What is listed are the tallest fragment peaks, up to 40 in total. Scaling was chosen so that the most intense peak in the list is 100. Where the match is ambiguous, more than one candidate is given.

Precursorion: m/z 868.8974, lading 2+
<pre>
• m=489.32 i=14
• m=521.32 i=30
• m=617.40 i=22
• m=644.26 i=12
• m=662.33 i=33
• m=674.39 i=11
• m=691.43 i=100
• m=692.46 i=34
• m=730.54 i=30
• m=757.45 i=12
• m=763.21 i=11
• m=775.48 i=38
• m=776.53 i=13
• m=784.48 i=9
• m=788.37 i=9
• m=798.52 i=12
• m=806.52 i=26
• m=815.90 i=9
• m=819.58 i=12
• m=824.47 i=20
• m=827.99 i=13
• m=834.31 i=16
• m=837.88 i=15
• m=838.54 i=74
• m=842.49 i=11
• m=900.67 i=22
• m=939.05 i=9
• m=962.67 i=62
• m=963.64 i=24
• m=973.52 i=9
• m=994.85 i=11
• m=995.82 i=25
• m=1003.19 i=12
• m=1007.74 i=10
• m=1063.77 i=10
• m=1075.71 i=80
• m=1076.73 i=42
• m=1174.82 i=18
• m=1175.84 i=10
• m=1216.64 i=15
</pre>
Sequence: C[+57.0215]SDEAVLVGDGLSW[+15.9949]GR
Assignment confidence: outside chance
Labelled peaks:
521.32 y4
691.43 y6
806.52 y7
962.67 y9
1075.71 y10
1174.82 y11
662.33 b6
775.48 b7
1216.64 b12
617.40 y5-NH3
757.45 b7-H2O
692.46 y6 iso1
776.53 b7 iso1
963.64 y9 iso1
1076.73 y10 iso1
1175.84 y11 iso1

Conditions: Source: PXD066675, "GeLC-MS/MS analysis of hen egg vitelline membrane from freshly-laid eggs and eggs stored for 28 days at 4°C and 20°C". The sample is from Gallus gallus. Conditions of this sample: strain: Lohmann Tradition laying hens; material: egg vitelline membrane; time: 0 days (freshly laid); treatment: none (freshly laid). Protein digestion was performed with trypsin. These spectra were measured on LTQ Orbitrap Velos. The fragment scans are low resolution (about ±0.5 m/z).